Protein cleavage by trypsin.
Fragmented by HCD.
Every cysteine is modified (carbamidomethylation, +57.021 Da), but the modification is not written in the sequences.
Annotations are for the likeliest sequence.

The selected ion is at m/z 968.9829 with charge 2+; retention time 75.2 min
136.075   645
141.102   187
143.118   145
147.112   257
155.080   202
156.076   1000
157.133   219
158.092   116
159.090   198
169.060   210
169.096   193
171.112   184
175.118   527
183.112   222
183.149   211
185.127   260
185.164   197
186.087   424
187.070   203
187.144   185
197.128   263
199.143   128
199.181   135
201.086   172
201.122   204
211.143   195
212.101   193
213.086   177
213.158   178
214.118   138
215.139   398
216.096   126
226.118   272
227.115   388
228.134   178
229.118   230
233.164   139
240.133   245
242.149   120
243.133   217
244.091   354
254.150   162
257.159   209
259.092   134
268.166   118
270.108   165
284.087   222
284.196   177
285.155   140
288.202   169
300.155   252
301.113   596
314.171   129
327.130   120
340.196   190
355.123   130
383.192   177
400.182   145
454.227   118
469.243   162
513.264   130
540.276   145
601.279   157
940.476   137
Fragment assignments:
- 156.076: y1
- 158.092: a2
- 169.060: b2-NH3
- 186.087: b2
- 214.118: GGV internal
- 227.115: y2
- 242.149: AIG internal
- 244.091: DAG internal
- 284.087: b3-NH3
- 285.155: AGGV internal
- 300.155: LDA internal
- 301.113: b3
- 314.171: IAE internal
- 340.196: y3
- 355.123: b4-NH3
- 469.243: y4
- 540.276: y5
- 940.476: y9
Potential peptides:
  GQDAGGVLDAIGETIAEIAH - 75%
  anything else - 25%
Observed mass: 1935.951 Da